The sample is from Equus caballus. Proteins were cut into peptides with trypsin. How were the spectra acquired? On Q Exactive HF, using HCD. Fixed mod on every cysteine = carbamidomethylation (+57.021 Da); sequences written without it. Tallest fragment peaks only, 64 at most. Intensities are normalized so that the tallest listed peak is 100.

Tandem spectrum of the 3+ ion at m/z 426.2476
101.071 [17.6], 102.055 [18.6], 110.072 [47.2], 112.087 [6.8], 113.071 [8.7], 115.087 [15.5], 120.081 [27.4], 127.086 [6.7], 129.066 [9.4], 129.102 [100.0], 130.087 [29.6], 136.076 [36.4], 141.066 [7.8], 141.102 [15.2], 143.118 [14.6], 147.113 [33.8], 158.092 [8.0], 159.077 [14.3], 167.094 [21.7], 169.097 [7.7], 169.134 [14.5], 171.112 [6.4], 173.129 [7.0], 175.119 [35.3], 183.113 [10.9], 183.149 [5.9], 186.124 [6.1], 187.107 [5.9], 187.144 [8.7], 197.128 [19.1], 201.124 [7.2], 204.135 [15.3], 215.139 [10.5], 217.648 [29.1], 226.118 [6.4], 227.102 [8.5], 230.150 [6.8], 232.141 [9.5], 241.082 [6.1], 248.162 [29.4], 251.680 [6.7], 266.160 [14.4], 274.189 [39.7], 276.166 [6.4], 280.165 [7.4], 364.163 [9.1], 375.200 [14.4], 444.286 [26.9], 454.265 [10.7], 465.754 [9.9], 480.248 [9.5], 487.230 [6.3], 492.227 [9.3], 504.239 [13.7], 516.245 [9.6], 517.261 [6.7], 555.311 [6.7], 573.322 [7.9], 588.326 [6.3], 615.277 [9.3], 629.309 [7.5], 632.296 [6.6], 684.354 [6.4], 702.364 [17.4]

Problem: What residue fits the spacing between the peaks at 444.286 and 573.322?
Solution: Observed difference: 129.036. Matching residue: glutamate (E). Residue mass: 129.043.

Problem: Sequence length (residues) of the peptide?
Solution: Residue count: 11.

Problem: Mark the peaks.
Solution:
| m/z | ion |
|---|---|
| 102.055 | E immonium |
| 110.072 | H immonium |
| 129.102 | y1-18 |
| 130.087 | y1-17 |
| 147.113 | y1 |
| 230.150 | y2-18 |
| 248.162 | y2 |
| 266.160 | b2 |
| 444.286 | y4 |
| 465.754 | b8^2 |
| 555.311 | y5-18 |
| 573.322 | y5 |
| 684.354 | y6-18 |
| 702.364 | y6 |

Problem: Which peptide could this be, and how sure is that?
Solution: HKPVLEEPVTK
Estimated probability: 99%
Runners-up: none in contention

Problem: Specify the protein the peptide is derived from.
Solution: Kinectin 1 (KTN1, F6X680), residues 121 to 131.